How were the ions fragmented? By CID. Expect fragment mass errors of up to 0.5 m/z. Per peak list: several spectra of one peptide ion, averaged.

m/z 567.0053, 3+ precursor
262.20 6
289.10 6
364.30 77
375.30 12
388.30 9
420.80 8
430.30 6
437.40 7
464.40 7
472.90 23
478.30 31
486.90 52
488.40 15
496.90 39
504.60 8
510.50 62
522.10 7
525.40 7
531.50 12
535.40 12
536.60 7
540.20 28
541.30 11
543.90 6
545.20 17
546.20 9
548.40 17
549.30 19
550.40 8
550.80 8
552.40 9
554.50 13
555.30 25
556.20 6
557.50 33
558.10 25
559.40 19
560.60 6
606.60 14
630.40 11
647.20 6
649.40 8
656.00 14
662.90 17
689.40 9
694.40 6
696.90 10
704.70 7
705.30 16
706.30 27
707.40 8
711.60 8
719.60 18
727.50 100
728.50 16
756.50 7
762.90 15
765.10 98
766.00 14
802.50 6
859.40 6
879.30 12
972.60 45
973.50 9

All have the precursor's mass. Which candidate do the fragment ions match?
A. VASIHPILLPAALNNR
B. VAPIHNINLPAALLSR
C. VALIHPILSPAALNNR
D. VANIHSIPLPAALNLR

VAPIHNINLPAALLSR, candidate B. How many b and y ions does each candidate match? 6 for A, 18 for B, 7 for C and 8 for D.

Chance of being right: 99%
Assignments:
262.20,y2
375.30,y3
420.80,y8^2
430.30,b8^2
486.90,b9^2
488.40,y4
510.50,y14^3
525.40,y10-H2O^2
535.40,b10^2
559.40,y5
560.60,y5 isotope
606.60,b12^2
630.40,y6
662.90,b13^2
719.60,b14^2
727.50,y7
728.50,y7 isotope
762.90,b15^2
765.10,y14^2
859.40,b8
972.60,b9
973.50,b9 isotope